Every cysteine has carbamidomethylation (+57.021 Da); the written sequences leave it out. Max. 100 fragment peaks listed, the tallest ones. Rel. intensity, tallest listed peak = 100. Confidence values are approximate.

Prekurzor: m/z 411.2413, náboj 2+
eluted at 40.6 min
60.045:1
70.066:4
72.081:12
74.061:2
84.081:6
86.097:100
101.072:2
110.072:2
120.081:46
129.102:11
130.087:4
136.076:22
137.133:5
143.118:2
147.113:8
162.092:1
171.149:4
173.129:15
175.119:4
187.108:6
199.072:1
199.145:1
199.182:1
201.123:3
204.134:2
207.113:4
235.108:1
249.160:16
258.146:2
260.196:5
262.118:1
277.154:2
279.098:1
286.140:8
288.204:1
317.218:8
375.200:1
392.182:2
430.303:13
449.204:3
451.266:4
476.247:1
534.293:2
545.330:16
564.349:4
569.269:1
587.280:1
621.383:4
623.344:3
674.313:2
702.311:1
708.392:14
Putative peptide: IYDLGLK, very high, 99%
Modified residues: none; Theoretical neutral mass: 820.4695 Da; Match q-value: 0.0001; Protein: Pre-mRNA-splicing factor RSE1 (SMACR_08834, A0A8S8Z9V9); Observed mass: 820.468 Da
What each peak is: {"y1": 147.113, "y2": 260.196, "y3": 317.218, "y4": 430.303, "y5": 545.330, "y6": 708.392, "b2": 277.154, "b3": 392.182, "y1-H2O": 129.102, "y1-NH3": 130.087, "a2": 249.160, "internal YD": 279.098, "internal DLG": 286.140, "internal YDLG": 449.204, "immonium K-NH3": 84.081, "immonium L/I": 86.097, "immonium Y": 136.076}
Further peaks fit a co-eluting peptide: SGLIYLR (2+), giving y1 175.119, b3 258.146, y2 288.204, y3 451.266, b5 534.293, y4 564.349

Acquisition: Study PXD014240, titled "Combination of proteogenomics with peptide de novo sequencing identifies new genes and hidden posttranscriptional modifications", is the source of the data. Species sampled: Sordaria macrospora. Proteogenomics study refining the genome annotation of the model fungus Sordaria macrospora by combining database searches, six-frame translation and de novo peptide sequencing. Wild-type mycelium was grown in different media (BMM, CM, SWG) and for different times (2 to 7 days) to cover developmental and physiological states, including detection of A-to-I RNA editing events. Sample details: strain: R19027 (wild type); genotype: wild type; genome: PRJNA391581; material: mycelium; time: 7 days; medium: BMM liquid medium; method: trypsin digestion, pH 8. Digestion: trypsin.